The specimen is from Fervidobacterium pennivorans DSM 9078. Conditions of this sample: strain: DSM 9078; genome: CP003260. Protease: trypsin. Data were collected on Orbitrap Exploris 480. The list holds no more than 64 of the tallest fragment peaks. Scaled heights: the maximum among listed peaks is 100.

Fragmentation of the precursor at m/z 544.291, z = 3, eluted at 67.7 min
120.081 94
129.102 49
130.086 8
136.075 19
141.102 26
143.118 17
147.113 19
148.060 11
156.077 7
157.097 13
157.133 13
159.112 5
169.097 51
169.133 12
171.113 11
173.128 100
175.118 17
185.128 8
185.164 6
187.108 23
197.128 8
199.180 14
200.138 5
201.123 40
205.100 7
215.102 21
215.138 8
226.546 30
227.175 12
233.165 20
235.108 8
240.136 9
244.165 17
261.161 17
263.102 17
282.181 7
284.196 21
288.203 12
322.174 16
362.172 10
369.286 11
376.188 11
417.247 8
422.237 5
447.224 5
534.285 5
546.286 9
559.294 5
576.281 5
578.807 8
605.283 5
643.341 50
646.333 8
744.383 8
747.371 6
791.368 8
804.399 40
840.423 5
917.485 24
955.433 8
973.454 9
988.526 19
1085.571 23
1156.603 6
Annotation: y1+ = 147.113; y4+ = 422.237; y5+ = 559.294; y6+ = 646.333; y7+ = 747.371; y8+ = 804.399; y9+ = 917.485; y10+ = 988.526; y11+ = 1085.571; y12+ = 1156.603; y12++ = 578.807; b2+ = 215.102; b3+ = 362.172; b5+ = 546.286; b6+ = 643.341; y1-H2O+ = 129.102; y1-NH3+ = 130.086; y11-H2O++ = 534.285; a2+ = 187.108; int(APA) = 240.136; int(LAP) = 282.181; int(DFL) = 376.188; int(DFLA) = 447.224; F immonium = 120.081
Candidate sequences:
#1 VDFLAPAIGTSHGAFK	0.99
Mods: none | Intensity explained: 42% | Bond coverage: 12 of 15 | Protein: Fructose-1,6-bisphosphate aldolase, class II (Ferpe_0489, H9UAT4) | Taxon: Fervidobacterium pennivorans | Precursor neutral mass: 1629.851 Da | Peptide ends: one end was not made by the enzyme | Order not fixed by the main ion series: V1-D2, G13-F15